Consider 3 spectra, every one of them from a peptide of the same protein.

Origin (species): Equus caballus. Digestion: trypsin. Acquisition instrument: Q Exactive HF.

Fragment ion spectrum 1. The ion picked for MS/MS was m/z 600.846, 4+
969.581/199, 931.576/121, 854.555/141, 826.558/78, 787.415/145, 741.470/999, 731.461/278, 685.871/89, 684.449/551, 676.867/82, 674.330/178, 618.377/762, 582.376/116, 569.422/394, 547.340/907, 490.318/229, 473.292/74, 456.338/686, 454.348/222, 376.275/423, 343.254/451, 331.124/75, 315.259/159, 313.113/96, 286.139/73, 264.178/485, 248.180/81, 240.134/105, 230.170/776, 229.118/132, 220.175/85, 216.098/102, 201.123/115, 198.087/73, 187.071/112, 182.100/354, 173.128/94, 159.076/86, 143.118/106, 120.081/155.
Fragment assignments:
  376.275 y1+ +K[TMT6plex]
  490.318 y2+ +N
  547.340 y3+ +G
  618.377 y4+ +A
  731.461 y5+ +I
  931.576 y7+ +TV
  343.254 b1+ +[TMT6plex]-I
  456.338 b2+ +I
  569.422 b3+ +L
  684.449 b4+ +D
  741.470 b5+ +G
  854.555 b6+ +L
  969.581 b7+ +D
  473.292 y2-NH3+
  315.259 a1+
  826.558 a6+
  159.076 int. DA-CO
  173.128 int. TV-CO
  187.071 int. DA
  198.087 int. NT-H2O
  201.123 int. TV
  216.098 int. NT
  229.118 int. LD
  286.139 int. LDG
  313.113 int. DNT-H2O
  331.124 int. DNT
  230.170 tag ion
Best hit: [TMT6plex]-IILDGLDADNTVTVIAGNK[TMT6plex]
Reliability: 99%

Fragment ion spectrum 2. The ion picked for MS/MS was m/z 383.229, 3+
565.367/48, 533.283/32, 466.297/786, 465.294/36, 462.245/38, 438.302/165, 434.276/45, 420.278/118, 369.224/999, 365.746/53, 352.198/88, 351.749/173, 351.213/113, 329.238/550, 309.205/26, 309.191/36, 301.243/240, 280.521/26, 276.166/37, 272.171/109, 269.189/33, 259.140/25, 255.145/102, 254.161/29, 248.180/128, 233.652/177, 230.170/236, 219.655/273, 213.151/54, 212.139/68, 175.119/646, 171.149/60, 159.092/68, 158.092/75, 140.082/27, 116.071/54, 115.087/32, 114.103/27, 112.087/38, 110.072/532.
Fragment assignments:
  175.119 y1+ +R
  272.171 y2+ +P
  369.224 y3+ +P
  329.238 b1+ +[TMT6plex]-V
  466.297 b2+ +H
  233.652 b2++
  565.367 b3+ +V
  158.092 y1-NH3+
  254.161 y2-H2O+
  255.145 y2-NH3+
  351.213 y3-H2O+
  352.198 y3-NH3+
  301.243 a1+
  438.302 a2+
  110.072 Imm-H
  112.087 Imm-R-NH3
  230.170 tag ion
Best hit: [TMT6plex]-VHVVDPPR
Reliability: 99%

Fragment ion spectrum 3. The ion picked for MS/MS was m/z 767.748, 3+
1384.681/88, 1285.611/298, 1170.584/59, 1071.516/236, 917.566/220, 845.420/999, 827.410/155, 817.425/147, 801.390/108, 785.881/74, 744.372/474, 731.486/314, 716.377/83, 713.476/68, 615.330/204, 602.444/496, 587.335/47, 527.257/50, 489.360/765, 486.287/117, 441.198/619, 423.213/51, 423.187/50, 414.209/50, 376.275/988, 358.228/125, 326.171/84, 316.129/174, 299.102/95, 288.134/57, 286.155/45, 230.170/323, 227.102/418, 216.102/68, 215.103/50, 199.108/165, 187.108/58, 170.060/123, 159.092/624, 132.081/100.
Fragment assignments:
  376.275 y1+ +K[TMT6plex]
  489.360 y2+ +L
  602.444 y3+ +L
  731.486 y4+ +E
  917.566 y5+ +W
  358.228 b1+ +[TMT6plex]-Q
  486.287 b2+ +Q
  615.330 b3+ +E
  744.372 b4+ +E
  845.420 b5+ +T
  1071.516 b7+ +PE
  1170.584 b8+ +V
  1285.611 b9+ +D
  1384.681 b10+ +V
  713.476 y4-H2O+
  827.410 b5-H2O+
  587.335 a3+
  716.377 a4+
  817.425 a5+
  187.108 int. VD-CO
  199.108 int. TP
  215.103 int. VD
  227.102 int. PE
  286.155 int. VW
  288.134 int. WE-CO
  316.129 int. WE
  326.171 int. PEV
  441.198 int. PEVD
  159.092 Imm-W
  230.170 tag ion
Best hit: [TMT6plex]-QQEETPEVDVWELLK[TMT6plex]
Reliability: 99%

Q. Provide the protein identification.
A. Myosin-binding protein C, slow-type (MYBPC1, A0A3Q2L3W6).

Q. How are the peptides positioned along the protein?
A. QQEETPEVDVWELLK (238-252), VHVVDPPR (553-560), IILDGLDADNTVTVIAGNK (561-579).

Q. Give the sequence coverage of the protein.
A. The covered part amounts to 42 of 1189 residues (4%).